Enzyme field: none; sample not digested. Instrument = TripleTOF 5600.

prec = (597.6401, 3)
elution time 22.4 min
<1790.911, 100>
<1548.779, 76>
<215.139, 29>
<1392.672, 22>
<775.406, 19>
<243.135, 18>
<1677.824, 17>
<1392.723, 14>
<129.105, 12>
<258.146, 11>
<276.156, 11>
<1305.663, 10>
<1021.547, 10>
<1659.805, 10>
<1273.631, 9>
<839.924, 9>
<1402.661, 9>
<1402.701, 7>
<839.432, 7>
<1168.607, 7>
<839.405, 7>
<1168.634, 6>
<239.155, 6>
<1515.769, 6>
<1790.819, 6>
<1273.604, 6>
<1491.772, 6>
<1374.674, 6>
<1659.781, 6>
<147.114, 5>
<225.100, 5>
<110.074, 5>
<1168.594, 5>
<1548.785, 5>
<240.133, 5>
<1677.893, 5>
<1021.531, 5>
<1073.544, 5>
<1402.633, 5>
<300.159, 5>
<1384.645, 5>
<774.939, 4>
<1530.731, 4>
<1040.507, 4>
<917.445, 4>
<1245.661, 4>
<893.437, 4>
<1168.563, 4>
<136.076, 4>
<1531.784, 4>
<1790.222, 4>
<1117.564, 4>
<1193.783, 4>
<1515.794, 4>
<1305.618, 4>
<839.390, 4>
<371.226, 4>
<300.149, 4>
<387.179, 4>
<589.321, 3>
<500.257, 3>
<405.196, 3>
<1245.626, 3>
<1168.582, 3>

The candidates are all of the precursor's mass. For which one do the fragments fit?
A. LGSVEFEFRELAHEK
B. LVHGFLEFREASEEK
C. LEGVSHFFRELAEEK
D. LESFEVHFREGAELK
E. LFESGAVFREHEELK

Select C (LEGVSHFFRELAEEK).

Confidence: secure, 99%
Explained peaks: 110.07 -> immonium H, 129.11 -> y1-H2O, 147.11 -> y1, 215.14 -> a2, 225.10 -> SH internal, 243.14 -> b2, 258.15 -> y2-H2O, 276.16 -> y2, 300.16 -> b3, 387.18 -> y3-H2O, 405.20 -> y3, 589.32 -> y5, 839.41 -> y14²⁺, 917.45 -> b8, 1021.53 -> y8, 1073.54 -> b9, 1168.59 -> y9, 1305.66 -> y10, 1374.67 -> y11-H2O, 1392.67 -> y11, 1491.77 -> y12, 1515.77 -> b13, 1530.73 -> y13-H2O, 1531.78 -> y13-NH3, 1548.78 -> y13, 1659.81 -> y14-H2O, 1677.82 -> y14, 1790.91 -> precursor